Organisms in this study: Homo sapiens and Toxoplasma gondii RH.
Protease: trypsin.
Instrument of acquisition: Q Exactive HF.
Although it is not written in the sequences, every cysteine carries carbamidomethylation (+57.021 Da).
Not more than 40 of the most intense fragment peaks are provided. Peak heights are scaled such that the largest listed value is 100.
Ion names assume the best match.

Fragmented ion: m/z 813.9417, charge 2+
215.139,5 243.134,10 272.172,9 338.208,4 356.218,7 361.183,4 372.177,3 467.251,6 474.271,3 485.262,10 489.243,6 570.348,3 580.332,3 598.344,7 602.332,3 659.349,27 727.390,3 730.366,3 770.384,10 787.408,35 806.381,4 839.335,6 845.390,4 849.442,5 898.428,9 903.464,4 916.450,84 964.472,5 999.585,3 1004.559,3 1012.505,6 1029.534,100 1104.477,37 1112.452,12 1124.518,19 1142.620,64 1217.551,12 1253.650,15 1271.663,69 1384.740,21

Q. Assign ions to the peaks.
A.
361.183  y3
489.243  y4
602.332  y5
659.349  y6
787.408  y7
916.450  y8
1029.534  y9
1142.620  y10
1271.663  y11
1384.740  y12
243.134  b2
356.218  b3
485.262  b4
598.344  b5
770.384  y7-NH3
1012.505  y9-NH3
1253.650  y11-H2O
338.208  b3-H2O
467.251  b4-H2O
580.332  b5-H2O
215.139  a2
570.348  a5

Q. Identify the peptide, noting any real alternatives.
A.
1. ELIELLEQGLQGER 99%

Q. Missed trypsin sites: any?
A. Zero.